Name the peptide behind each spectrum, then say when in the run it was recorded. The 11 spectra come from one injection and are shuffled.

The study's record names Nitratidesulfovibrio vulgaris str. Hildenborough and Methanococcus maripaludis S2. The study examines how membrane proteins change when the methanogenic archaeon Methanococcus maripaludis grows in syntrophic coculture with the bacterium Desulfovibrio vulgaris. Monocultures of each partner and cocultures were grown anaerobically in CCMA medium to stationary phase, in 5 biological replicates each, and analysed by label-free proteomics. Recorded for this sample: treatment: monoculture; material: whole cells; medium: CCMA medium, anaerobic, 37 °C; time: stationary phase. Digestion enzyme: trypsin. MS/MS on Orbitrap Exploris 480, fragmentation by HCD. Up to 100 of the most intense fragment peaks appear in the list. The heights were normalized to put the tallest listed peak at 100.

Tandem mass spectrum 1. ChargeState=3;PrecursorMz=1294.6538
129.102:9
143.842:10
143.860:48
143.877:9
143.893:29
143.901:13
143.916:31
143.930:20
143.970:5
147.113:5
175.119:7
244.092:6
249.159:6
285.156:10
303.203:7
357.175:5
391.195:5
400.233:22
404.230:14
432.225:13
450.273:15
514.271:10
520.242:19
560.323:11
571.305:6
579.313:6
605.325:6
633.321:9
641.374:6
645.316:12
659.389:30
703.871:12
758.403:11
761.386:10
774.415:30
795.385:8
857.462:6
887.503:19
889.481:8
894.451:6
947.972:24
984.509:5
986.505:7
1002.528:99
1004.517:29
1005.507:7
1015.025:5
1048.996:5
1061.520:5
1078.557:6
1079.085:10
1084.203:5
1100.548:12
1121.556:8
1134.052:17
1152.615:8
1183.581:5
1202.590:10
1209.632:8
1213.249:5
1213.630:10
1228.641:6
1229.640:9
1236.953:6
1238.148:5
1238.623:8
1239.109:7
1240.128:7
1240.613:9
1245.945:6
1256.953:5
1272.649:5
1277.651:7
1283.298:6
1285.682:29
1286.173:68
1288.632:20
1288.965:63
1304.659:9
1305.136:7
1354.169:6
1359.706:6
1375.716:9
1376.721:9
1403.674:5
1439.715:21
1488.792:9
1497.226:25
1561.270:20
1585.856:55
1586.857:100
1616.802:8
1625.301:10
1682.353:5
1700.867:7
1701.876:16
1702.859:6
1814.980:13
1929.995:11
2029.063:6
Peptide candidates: {"IYNELQKDGNVELVGLSDMNKDRLNEVSEEFGVK": "99%"}
Assignments:
* 129.10 = y1-H2O
* 147.11 = y1
* 249.16 = a2
* 303.20 = y3
* 357.18 = internal NEL
* 391.20 = b3
* 450.27 = y4
* 520.24 = b4
* 579.31 = y5
* 605.33 = a5
* 633.32 = b5
* 703.87 = y12 2+
* 761.39 = b6
* 795.39 = y7
* 889.48 = b7
* 894.45 = y8
* 947.97 = y16 2+
* 986.51 = b8-H2O
* 1004.52 = b8
* 1005.51 = y9-H2O
* 1049.00 = y18 2+
* 1061.52 = b9
* 1134.05 = y20 2+
* 1183.58 = y21 2+
* 1202.59 = y32 3+
* 1238.62 = b22 2+
* 1240.13 = y22 2+
* 1256.95 = y33 3+
* 1288.63 = parent-H2O 3+
* 1288.97 = parent-NH3 3+
* 1304.66 = y23 2+
* 1354.17 = y24 2+
* 1403.67 = b12
* 1439.72 = y26 2+
* 1497.23 = y27 2+
* 1561.27 = y28 2+
* 1616.80 = y29-NH3 2+
* 1625.30 = y29 2+
Another precursor seems to contribute: IGNFKVDLDPIFKNEVIMNPQR (2+), giving y1 175.12, b3 285.16, y3 400.23, b4 432.23, y4 514.27, b5 560.32, y5 645.32, b6 659.39, b7 774.42, y7 857.46, b8 887.50, b9 1002.53, y9 1100.55, y10 1228.64, y11 1375.72, y12 1488.79, y13 1585.86, y14 1700.87
tR = 36.1 min

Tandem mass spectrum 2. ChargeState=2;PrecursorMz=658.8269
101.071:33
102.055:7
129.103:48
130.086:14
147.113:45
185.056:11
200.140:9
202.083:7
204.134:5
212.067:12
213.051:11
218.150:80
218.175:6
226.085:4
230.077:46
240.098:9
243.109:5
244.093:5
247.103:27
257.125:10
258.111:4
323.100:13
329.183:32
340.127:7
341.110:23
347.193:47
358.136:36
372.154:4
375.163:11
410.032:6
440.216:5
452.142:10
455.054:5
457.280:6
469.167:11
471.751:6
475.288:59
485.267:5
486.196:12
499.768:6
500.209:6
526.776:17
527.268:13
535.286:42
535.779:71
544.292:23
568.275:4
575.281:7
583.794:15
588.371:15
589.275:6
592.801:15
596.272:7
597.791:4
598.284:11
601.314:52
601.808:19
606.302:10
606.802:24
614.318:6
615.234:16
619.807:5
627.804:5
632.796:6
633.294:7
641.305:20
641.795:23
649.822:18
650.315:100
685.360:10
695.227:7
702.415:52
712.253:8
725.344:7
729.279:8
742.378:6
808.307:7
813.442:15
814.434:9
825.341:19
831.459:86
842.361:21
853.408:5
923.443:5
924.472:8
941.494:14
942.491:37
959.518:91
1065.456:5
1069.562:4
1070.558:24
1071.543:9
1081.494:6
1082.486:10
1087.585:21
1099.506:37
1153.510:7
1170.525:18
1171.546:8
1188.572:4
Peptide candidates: {"DNQQENIKEAK": "99%"}
Assignments:
* 101.07 = imm Q
* 102.06 = imm E
* 129.10 = y1-H2O
* 130.09 = y1-NH3
* 147.11 = y1
* 200.14 = y2-H2O
* 202.08 = a2
* 212.07 = b2-H2O
* 213.05 = b2-NH3
* 218.15 = y2
* 226.09 = internal EN-H2O
* 230.08 = b2
* 240.10 = internal QE-H2O
* 243.11 = internal NQ
* 244.09 = internal EN
* 257.13 = internal QQ
* 258.11 = internal QE
* 329.18 = y3-H2O
* 340.13 = b3-H2O
* 341.11 = b3-NH3
* 347.19 = y3
* 358.14 = b3
* 372.15 = internal QEN
* 457.28 = y4-H2O
* 469.17 = b4-NH3
* 471.75 = y8-NH3 2+
* 475.29 = y4
* 486.20 = b4
* 500.21 = internal NQQE
* 535.29 = y9-H2O 2+
* 535.78 = y9-NH3 2+
* 544.29 = y9 2+
* 588.37 = y5
* 592.80 = y10-NH3 2+
* 601.31 = y10 2+
* 615.23 = b5
* 649.82 = parent-H2O 2+
* 650.32 = parent-NH3 2+
* 702.42 = y6
* 712.25 = b6-NH3
* 729.28 = b6
* 813.44 = y7-H2O
* 814.43 = y7-NH3
* 825.34 = b7-NH3
* 831.46 = y7
* 842.36 = b7
* 942.49 = y8-NH3
* 959.52 = y8
* 1069.56 = y9-H2O
* 1070.56 = y9-NH3
* 1081.49 = b9-H2O
* 1082.49 = b9-NH3
* 1087.59 = y9
* 1099.51 = b9
* 1153.51 = b10-NH3
tR = 7.4 min

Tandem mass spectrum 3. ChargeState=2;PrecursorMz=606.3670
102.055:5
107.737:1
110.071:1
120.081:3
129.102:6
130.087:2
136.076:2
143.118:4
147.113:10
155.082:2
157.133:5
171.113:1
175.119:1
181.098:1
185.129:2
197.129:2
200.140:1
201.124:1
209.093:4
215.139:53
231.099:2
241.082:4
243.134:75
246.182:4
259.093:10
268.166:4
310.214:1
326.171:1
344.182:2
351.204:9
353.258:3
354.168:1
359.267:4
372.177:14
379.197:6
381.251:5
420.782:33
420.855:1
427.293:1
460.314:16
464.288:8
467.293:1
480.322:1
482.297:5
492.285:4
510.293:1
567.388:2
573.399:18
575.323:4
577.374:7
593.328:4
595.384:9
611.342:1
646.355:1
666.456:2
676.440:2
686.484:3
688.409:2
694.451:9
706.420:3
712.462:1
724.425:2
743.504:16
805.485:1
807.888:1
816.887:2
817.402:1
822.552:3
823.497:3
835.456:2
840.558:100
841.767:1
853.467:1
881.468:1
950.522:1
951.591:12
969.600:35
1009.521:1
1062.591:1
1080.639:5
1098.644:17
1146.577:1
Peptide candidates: {"IEEPGLLTLVK": "99%"}
Assignments:
* 102.06 = imm E
* 129.10 = y1-H2O
* 130.09 = y1-NH3
* 143.12 = internal GL-CO
* 147.11 = y1
* 155.08 = internal PG
* 171.11 = internal GL
* 215.14 = a2
* 231.10 = internal EE-CO
* 241.08 = internal EE-H2O
* 243.13 = b2
* 246.18 = y2
* 259.09 = internal EE
* 268.17 = internal PGL
* 344.18 = a3
* 354.17 = b3-H2O
* 359.27 = y3
* 372.18 = b3
* 381.25 = internal PGLL
* 420.78 = y8 2+
* 427.29 = internal LTLV
* 460.31 = y4
* 482.30 = internal PGLLT
* 573.40 = y5
* 595.38 = internal PGLLTL
* 686.48 = y6
* 743.50 = y7
* 822.55 = y8-H2O
* 835.46 = b8-H2O
* 840.56 = y8
* 853.47 = b8
* 951.59 = y9-H2O
* 969.60 = y9
* 1080.64 = y10-H2O
* 1098.64 = y10
tR = 34.9 min

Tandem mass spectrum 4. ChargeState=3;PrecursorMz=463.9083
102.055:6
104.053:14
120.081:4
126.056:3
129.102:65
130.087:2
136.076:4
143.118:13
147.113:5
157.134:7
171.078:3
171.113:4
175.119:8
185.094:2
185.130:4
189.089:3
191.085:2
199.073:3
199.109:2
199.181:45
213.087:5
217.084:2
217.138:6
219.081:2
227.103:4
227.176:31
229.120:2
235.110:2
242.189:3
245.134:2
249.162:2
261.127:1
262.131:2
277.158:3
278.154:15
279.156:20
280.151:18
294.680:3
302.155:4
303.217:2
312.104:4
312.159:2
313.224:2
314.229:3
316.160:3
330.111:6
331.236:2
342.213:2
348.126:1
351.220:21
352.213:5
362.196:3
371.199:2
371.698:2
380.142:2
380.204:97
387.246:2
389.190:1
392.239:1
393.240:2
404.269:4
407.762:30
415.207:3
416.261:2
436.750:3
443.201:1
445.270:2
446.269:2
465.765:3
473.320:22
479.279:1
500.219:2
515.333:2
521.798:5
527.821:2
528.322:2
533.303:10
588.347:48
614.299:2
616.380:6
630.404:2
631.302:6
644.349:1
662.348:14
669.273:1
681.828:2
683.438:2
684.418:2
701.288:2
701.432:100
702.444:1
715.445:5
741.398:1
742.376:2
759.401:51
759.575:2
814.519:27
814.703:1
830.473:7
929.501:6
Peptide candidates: {"ESMIGIPEETRK": "99%"}
Assignments:
* 102.06 = a1
* 104.05 = imm M
* 129.10 = y1-H2O
* 130.09 = y1-NH3
* 147.11 = y1
* 189.09 = a2
* 199.07 = b2-H2O
* 217.08 = b2
* 302.16 = internal MIG
* 303.22 = y2
* 330.11 = b3-H2O
* 348.13 = b3
* 371.20 = y6-H2O 2+
* 380.20 = y6 2+
* 404.27 = y3
* 436.75 = y7 2+
* 443.20 = b4-H2O
* 500.22 = b5-H2O
* 521.80 = y9 2+
* 533.30 = y4
* 631.30 = b6
* 662.35 = y5
* 741.40 = y6-H2O
* 742.38 = y6-NH3
* 759.40 = y6
* 929.50 = y8
Another precursor seems to contribute: ILIDGLKR (2+), giving y1 175.12, b2 227.18, y4 473.32, y5 588.35, y6 701.43, y7 814.52
tR = 19.5 min

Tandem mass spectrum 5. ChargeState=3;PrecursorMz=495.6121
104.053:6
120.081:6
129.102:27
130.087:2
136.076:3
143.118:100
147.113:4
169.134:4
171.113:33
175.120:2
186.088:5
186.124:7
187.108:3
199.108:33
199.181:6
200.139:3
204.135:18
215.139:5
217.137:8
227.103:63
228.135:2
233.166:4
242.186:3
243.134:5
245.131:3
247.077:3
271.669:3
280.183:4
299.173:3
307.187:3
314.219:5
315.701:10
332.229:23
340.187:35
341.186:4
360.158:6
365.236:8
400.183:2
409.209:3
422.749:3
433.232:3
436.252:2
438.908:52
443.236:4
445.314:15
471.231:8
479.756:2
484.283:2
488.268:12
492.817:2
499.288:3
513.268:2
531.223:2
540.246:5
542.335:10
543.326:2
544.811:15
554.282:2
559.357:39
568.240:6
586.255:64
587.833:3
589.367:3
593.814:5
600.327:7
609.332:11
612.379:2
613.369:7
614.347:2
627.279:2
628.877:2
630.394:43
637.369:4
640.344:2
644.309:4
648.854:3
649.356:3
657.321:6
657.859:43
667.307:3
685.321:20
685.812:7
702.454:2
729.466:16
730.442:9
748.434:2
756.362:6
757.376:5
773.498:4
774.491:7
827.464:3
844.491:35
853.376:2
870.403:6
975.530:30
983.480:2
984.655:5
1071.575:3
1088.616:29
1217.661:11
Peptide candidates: {"AVPELMDVANIKGK": "99%"}
Assignments:
* 104.05 = imm M
* 129.10 = y1-H2O
* 130.09 = y1-NH3
* 143.12 = a2
* 147.11 = y1
* 171.11 = b2
* 186.09 = internal AN
* 186.12 = y2-H2O
* 187.11 = y2-NH3
* 199.11 = internal PE-CO
* 200.14 = internal NI-CO
* 204.14 = y2
* 215.14 = internal EL-CO
* 217.14 = internal LM-CO
* 227.10 = internal PE
* 228.14 = internal NI
* 242.19 = internal IK
* 243.13 = internal EL
* 245.13 = internal LM
* 247.08 = internal MD
* 271.67 = y5-NH3 2+
* 280.18 = y5 2+
* 299.17 = internal ANI
* 307.19 = y6-NH3 2+
* 314.22 = y3-H2O
* 315.70 = y6 2+
* 332.23 = y3
* 340.19 = internal PEL
* 360.16 = internal LMD
* 365.24 = y7 2+
* 400.18 = internal DVAN
* 422.75 = y8 2+
* 438.91 = y12 3+
* 445.31 = y4
* 471.23 = internal PELM
* 479.76 = y9-NH3 2+
* 488.27 = y9 2+
* 542.34 = y5-NH3
* 544.81 = y10 2+
* 559.36 = y5
* 586.26 = internal PELMD
* 600.33 = y11-H2O 2+
* 609.33 = y11 2+
* 613.37 = y6-NH3
* 630.39 = y6
* 648.85 = y12-H2O 2+
* 649.36 = y12-H2O 2+ M+1
* 657.86 = y12 2+
* 685.32 = internal PELMDV
* 729.47 = y7
* 756.36 = b7
* 827.46 = y8-NH3
* 844.49 = y8
* 975.53 = y9
* 1088.62 = y10
* 1217.66 = y11
tR = 27.6 min

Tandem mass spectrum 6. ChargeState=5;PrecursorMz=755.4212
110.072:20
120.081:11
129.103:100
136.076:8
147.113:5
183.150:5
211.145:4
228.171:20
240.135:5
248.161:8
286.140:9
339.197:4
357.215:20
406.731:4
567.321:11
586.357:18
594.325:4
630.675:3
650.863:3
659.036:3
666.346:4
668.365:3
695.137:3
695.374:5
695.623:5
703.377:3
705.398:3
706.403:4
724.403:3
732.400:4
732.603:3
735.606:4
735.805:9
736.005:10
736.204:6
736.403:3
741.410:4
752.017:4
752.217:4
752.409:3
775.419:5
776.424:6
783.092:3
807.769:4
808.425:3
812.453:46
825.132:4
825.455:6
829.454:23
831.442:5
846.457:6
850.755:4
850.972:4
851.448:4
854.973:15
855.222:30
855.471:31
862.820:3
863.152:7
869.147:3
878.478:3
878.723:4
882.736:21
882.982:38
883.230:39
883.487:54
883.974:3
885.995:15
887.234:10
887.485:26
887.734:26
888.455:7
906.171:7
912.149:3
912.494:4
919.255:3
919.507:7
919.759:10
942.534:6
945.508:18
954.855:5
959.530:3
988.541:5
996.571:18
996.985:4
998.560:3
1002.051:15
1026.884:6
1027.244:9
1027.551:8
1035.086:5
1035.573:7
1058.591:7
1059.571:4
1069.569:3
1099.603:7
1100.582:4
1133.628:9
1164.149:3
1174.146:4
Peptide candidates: {"VKEPLKSEFELFKEGQILFTYLHLAPEPQLTK": "99%"}
Assignments:
* 110.07 = imm H
* 120.08 = imm F
* 129.10 = y1-H2O
* 136.08 = imm Y
* 147.11 = y1
* 211.15 = b2-NH3
* 228.17 = b2
* 248.16 = y2
* 357.22 = b3
* 406.73 = y7 2+
* 567.32 = y10 2+
* 586.36 = y5
* 594.33 = b10 2+
* 630.68 = b16 3+
* 650.86 = b11 2+
* 666.35 = internal PEPQLT
* 668.37 = b17 3+
* 705.40 = y12 2+
* 724.40 = b12 2+
* 735.61 = y31 5+
* 735.81 = y31 5+ M+1
* 736.01 = y31 5+ M+2
* 736.20 = y31 5+ M+3
* 752.02 = parent-NH3 5+
* 752.22 = parent-NH3 5+ M+1
* 812.45 = y7
* 825.13 = y21 3+
* 829.45 = y14 2+
* 862.82 = y22 3+
* 863.15 = y22 3+ M+1
* 883.49 = y8
* 886.00 = y15 2+
* 942.53 = y16 2+
* 945.51 = b16 2+
* 954.86 = y24 3+
* 996.57 = y9
* 1002.05 = b17 2+
* 1026.88 = y26 3+
* 1035.09 = y18 2+
* 1058.59 = b9
* 1069.57 = y27 3+
* 1099.60 = y19 2+
* 1133.63 = y10
* 1174.15 = b20-NH3 2+
tR = 48.5 min

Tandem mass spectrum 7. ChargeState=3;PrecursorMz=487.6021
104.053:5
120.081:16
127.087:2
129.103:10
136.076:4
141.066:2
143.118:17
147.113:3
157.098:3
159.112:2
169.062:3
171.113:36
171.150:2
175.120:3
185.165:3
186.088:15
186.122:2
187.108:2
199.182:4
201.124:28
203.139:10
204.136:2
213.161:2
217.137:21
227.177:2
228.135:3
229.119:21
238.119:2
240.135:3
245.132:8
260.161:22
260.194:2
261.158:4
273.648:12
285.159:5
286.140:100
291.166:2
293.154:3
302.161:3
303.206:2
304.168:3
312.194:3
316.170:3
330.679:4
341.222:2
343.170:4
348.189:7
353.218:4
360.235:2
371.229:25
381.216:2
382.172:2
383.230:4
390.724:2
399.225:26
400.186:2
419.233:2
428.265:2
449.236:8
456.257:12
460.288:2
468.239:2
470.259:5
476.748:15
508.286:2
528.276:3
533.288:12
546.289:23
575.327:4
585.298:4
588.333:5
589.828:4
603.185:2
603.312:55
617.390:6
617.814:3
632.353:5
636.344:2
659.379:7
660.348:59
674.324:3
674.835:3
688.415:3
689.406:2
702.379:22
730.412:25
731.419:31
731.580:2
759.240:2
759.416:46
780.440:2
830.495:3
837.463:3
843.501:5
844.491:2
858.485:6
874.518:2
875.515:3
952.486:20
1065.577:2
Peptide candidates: {"RGEIFGVVGPTGSGK": "99%"}
Assignments:
* 120.08 = imm F
* 129.10 = y1-H2O
* 147.11 = y1
* 186.12 = y2-H2O
* 187.11 = y2-NH3
* 204.14 = y2
* 273.65 = y6 2+
* 291.17 = y3
* 293.15 = y7-H2O 2+
* 304.17 = internal FGV
* 330.68 = b6 2+
* 343.17 = b3
* 348.19 = y4
* 353.22 = internal VVGP
* 400.19 = internal PTGSG
* 428.27 = a4
* 449.24 = y5
* 456.26 = b4
* 528.28 = y6-H2O
* 546.29 = y6
* 585.30 = y7-H2O
* 603.31 = y7
* 632.35 = a6
* 660.35 = b6
* 702.38 = y8
* 731.42 = a7
* 759.42 = b7
* 830.50 = a8
* 858.49 = b8
tR = 22.5 min

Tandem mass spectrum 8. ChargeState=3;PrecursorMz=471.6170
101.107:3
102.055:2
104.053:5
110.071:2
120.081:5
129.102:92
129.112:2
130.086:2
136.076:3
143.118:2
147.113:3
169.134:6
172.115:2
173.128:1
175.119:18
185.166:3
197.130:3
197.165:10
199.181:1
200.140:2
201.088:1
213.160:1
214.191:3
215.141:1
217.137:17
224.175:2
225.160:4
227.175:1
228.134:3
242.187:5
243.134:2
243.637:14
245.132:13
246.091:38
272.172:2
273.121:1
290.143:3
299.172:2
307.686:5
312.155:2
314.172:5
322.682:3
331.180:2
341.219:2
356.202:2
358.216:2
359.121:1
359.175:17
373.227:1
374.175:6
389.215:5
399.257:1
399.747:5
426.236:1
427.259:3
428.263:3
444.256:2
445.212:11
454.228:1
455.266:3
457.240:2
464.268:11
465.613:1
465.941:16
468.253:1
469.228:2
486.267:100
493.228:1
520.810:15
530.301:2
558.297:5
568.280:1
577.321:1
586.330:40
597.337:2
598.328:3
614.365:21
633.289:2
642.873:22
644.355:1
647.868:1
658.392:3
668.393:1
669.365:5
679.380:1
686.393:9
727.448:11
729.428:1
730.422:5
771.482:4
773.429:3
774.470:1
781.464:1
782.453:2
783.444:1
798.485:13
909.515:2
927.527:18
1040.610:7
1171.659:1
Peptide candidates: {"KIMIEALKPVDR": "99%"}
Assignments:
* 101.11 = a1
* 102.06 = imm E
* 104.05 = imm M
* 129.11 = imm R
* 169.13 = internal PV-CO
* 175.12 = y1
* 197.13 = internal PV
* 201.09 = internal EA
* 214.19 = a2
* 215.14 = internal IE-CO
* 217.14 = internal IM-CO
* 224.18 = b2-H2O
* 225.16 = b2-NH3
* 242.19 = b2
* 243.13 = internal IE
* 243.64 = y4 2+
* 245.13 = internal IM
* 273.12 = y2-NH3
* 290.14 = y2
* 299.17 = b5-H2O 2+
* 307.69 = y5 2+
* 312.16 = internal PVD
* 314.17 = internal IEA
* 356.20 = b3-NH3
* 358.22 = internal IMI
* 373.23 = b3
* 374.18 = internal MIE
* 389.22 = y3
* 399.75 = y7 2+
* 427.26 = internal IEAL
* 445.21 = internal MIEA
* 455.27 = y8-H2O 2+
* 464.27 = y8 2+
* 465.61 = parent-H2O 3+
* 465.94 = parent-NH3 3+
* 468.25 = y4-H2O
* 486.27 = y4
* 520.81 = y9 2+
* 577.32 = y10-H2O 2+
* 586.33 = y10 2+
* 598.33 = b5-NH3
* 614.37 = y5
* 642.87 = y11 2+
* 669.37 = b6-NH3
* 686.39 = b6
* 727.45 = y6
* 781.46 = b7-H2O
* 782.45 = b7-NH3
* 798.49 = y7
* 909.52 = y8-H2O
* 927.53 = y8
* 1040.61 = y9
* 1171.66 = y10
tR = 20.4 min

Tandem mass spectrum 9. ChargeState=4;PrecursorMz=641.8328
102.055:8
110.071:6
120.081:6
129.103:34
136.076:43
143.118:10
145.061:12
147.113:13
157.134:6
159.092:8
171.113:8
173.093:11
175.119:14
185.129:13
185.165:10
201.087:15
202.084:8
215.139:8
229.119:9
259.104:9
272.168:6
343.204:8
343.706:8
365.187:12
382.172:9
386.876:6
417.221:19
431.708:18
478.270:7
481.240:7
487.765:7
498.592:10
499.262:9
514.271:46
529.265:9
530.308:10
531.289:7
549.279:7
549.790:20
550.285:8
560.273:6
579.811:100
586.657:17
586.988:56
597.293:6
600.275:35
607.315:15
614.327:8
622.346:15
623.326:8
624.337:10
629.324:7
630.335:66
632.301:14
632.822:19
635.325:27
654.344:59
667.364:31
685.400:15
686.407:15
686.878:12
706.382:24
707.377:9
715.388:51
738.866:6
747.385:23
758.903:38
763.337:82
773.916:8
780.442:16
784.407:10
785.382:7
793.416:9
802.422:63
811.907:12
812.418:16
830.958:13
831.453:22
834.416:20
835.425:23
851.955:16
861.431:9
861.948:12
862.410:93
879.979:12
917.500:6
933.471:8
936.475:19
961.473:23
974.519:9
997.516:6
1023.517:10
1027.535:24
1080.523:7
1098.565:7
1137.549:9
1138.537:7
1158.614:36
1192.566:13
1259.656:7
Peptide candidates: {"RNAEEYVVSSGITPSGHIHIGNAR": "99%"}
Assignments:
* 102.06 = imm E
* 110.07 = imm H
* 136.08 = imm Y
* 143.12 = internal GI-CO
* 145.06 = internal SG
* 171.11 = internal GI
* 173.09 = internal AE-CO
* 175.12 = y1
* 201.09 = internal AE
* 215.14 = internal IT
* 382.17 = b6 2+
* 386.88 = y11 3+
* 417.22 = y4
* 431.71 = b7 2+
* 481.24 = b8 2+
* 487.77 = y9 2+
* 530.31 = y5
* 531.29 = y10 2+
* 579.81 = y11 2+
* 600.28 = b5
* 630.34 = y12 2+
* 667.36 = y6
* 686.88 = y13 2+
* 706.38 = y14-H2O 2+
* 715.39 = y14 2+
* 758.90 = y15 2+
* 763.34 = b6
* 780.44 = y7
* 793.42 = y16-H2O 2+
* 802.42 = y16 2+
* 834.42 = a7
* 851.96 = y17 2+
* 862.41 = b7
* 917.50 = y8
* 961.47 = b8
* 974.52 = y9
* 1158.61 = y11
* 1192.57 = b11
* 1259.66 = y12
tR = 22.6 min

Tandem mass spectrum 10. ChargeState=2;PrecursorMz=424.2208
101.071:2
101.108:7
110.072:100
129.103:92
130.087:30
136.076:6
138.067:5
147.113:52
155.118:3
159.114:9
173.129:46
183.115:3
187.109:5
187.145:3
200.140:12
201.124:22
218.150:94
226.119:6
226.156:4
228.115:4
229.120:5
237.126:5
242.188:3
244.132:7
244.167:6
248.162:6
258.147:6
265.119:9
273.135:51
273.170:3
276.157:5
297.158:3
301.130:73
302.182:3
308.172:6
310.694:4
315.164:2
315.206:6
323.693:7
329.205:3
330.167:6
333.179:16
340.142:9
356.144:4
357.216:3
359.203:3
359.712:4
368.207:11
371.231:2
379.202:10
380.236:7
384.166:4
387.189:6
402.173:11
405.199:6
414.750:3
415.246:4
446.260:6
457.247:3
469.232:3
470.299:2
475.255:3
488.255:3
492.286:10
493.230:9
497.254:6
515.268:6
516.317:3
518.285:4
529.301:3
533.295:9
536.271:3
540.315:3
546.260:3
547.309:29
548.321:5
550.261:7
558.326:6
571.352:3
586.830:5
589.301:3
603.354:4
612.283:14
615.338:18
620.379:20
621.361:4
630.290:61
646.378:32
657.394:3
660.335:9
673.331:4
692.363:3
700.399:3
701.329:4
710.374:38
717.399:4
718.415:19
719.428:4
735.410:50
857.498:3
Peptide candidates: {"HYTIDAK": "99%"}
Assignments:
* 101.11 = imm K
* 110.07 = imm H
* 129.10 = y1-H2O
* 130.09 = y1-NH3
* 136.08 = imm Y
* 147.11 = y1
* 200.14 = y2-H2O
* 201.12 = y2-NH3
* 218.15 = y2
* 229.12 = internal ID
* 237.13 = internal YT-CO
* 265.12 = internal YT
* 273.14 = a2
* 301.13 = b2
* 315.16 = y3-H2O
* 330.17 = internal TID
* 333.18 = y3
* 384.17 = b3-H2O
* 402.17 = b3
* 446.26 = y4
* 493.23 = internal YTID
* 497.25 = b4-H2O
* 515.27 = b4
* 529.30 = y5-H2O
* 547.31 = y5
* 612.28 = b5-H2O
* 630.29 = b5
* 673.33 = a6
* 692.36 = y6-H2O
* 701.33 = b6
* 710.37 = y6
Another precursor seems to contribute: VSKDKVPEEIK (3+), giving b2 187.11, b3 315.21, y4 518.29, b5 558.33, y5 615.34, b6 657.39
tR = 9.1 min

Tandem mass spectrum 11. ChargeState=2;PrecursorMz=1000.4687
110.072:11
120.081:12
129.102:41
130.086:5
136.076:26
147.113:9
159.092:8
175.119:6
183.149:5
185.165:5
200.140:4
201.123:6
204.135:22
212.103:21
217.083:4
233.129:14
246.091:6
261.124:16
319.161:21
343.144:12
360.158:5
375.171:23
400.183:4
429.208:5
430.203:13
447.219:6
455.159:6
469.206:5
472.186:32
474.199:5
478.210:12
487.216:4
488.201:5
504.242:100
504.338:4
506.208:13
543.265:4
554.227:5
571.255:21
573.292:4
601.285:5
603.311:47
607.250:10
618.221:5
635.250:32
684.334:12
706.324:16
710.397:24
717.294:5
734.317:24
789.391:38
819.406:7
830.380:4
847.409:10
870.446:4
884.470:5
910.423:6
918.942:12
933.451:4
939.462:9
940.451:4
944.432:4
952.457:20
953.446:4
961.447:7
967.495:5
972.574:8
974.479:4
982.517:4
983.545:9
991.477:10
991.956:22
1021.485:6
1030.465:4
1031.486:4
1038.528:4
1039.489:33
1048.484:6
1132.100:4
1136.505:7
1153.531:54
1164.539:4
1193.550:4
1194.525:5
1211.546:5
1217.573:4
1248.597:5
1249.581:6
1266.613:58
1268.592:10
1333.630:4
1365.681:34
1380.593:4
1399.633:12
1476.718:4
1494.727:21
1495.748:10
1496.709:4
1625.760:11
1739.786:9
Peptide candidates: {"YPNMEVLNSYWVGQDGK": "99%"}
Assignments:
* 129.10 = y1-H2O
* 130.09 = y1-NH3
* 136.08 = imm Y
* 147.11 = y1
* 159.09 = imm W
* 204.14 = y2
* 212.10 = internal PN
* 233.13 = a2
* 246.09 = internal NM
* 261.12 = b2
* 319.16 = y3
* 343.14 = internal PNM
* 360.16 = internal MEV
* 375.17 = b3
* 400.18 = internal VGQD
* 429.21 = y4-H2O
* 447.22 = y4
* 472.19 = internal PNME
* 478.21 = a4
* 487.22 = y5-NH3
* 488.20 = b4-H2O
* 504.24 = y5
* 506.21 = b4
* 571.26 = internal PNMEV
* 603.31 = y6
* 618.22 = b5-NH3
* 635.25 = b5
* 706.32 = a6
* 717.29 = b6-NH3
* 734.32 = b6
* 789.39 = y7
* 819.41 = a7
* 830.38 = b7-NH3
* 847.41 = b7
* 910.42 = y16-NH3 2+
* 918.94 = y16 2+
* 933.45 = a8
* 952.46 = y8
* 961.45 = b8
* 991.96 = parent-NH3 2+
* 1021.49 = y9-H2O
* 1030.47 = b9-H2O
* 1039.49 = y9
* 1048.48 = b9
* 1136.51 = y10-NH3
* 1153.53 = y10
* 1194.53 = b10-NH3
* 1211.55 = b10
* 1248.60 = y11-H2O
* 1249.58 = y11-NH3
* 1266.61 = y11
* 1365.68 = y12
* 1380.59 = b11-NH3
* 1476.72 = y13-H2O
* 1494.73 = y13
* 1625.76 = y14
tR = 37.4 min